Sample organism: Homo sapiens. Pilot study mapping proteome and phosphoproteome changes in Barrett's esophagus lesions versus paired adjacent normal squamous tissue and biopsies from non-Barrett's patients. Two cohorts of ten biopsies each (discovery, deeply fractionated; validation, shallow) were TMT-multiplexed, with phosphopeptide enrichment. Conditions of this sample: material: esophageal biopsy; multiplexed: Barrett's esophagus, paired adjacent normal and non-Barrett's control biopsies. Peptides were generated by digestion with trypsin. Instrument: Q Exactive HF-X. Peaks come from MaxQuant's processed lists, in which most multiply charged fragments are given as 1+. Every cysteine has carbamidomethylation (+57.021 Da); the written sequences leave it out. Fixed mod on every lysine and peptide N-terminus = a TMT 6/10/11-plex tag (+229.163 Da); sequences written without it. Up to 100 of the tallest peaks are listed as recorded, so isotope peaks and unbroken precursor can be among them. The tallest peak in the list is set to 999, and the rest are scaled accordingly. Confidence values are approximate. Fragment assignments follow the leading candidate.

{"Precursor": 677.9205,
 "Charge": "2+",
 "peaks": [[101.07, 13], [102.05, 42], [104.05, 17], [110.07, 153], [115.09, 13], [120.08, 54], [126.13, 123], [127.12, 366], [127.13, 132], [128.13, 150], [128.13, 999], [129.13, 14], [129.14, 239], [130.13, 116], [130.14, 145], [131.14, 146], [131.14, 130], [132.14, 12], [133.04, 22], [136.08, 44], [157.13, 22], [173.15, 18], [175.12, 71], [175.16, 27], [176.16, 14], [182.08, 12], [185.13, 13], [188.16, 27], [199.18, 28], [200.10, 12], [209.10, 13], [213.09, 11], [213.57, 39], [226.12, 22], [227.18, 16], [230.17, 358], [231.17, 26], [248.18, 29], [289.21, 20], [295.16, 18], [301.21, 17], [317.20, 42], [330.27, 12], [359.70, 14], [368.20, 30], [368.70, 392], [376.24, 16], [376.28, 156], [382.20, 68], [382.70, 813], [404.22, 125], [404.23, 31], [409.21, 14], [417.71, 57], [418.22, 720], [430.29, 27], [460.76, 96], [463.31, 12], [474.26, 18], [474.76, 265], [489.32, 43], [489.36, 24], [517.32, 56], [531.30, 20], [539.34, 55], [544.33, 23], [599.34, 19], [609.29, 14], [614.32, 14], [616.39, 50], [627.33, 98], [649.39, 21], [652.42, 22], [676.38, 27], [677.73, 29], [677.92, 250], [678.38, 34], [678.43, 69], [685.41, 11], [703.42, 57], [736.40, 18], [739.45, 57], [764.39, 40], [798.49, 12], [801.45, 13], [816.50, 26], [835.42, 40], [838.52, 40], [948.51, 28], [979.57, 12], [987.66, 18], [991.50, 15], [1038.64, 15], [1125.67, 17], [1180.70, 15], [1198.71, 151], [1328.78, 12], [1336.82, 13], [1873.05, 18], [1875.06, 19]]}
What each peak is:
reporter	126.13
reporter	127.12
reporter	127.13
reporter	128.13
reporter	128.13
reporter	129.13
reporter	129.14
reporter	130.13
reporter	130.14
reporter	131.14
reporter	131.14
reporter isotope	132.14
immonium Y	136.08
intact tag	230.17
intact tag isotope	231.17
a(1)	289.21
b(1)	317.20
a(2)	376.24
y(1)	376.28
b(2)	404.23
a(3)	489.32
b(3)	517.32
y(2)	539.34
b(4)	616.39
y(3)	652.42
precursor++	677.92
b(5)-H2O	685.41
b(5)	703.42
y(4)	739.45
b(6)-H2O	798.49
b(6)	816.50
y(5)	838.52
b(7)	979.57
y(7)	1038.64
Possible sequences:
1. SSIVSLYK: 90%
PTMs: only the fixed ones
Chemical formula: C57[13C]8H109N11[15N]2O17
Intensity explained: 49%
Backbone bonds with an ion: 7 of 7
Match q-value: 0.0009
Measured neutral mass: 1353.826 Da